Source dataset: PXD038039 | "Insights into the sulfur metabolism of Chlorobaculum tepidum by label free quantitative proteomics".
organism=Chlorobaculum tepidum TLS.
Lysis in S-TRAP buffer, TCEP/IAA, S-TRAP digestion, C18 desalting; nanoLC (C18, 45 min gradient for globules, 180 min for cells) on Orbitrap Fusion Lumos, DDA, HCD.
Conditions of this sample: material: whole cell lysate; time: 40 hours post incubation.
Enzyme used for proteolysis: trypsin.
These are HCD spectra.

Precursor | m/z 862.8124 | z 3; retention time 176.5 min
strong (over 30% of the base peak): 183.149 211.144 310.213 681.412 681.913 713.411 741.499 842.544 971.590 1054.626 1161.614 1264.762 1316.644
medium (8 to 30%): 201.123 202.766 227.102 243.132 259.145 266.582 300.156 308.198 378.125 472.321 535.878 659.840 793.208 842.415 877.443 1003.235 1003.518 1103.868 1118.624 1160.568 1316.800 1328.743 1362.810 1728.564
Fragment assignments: 472.321 y4, 741.499 y7 +GVI, 842.544 y8 +T, 971.590 y9 +E, 1118.624 y10 +M[Oxidation], 713.411 y13^2+ +PPL, 1161.614 b11, 1054.626 y10-CH4SO, 1264.762 y12-CH4SO, 681.412 y13-CH4SO^2+, 300.156 internal GIE, 308.198 internal PPL, 681.913 y13-CH4SO^2+ 13C
Peptide: KYLSGLGIEAEPPLM[Oxidation]ETGVIALLR (very likely, 90%)
Formula: C117H196N28O35S
Calculated monoisotopic mass: 2585.4139 Da
Bond coverage: 6 of 23
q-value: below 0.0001
Protein: Peptidase, M20/M25/M40 family (CT1052, Q8KDJ8)
Protein positions: 50-73
Taxon: Chlorobaculum tepidum
Measured neutral mass: 2585.415 Da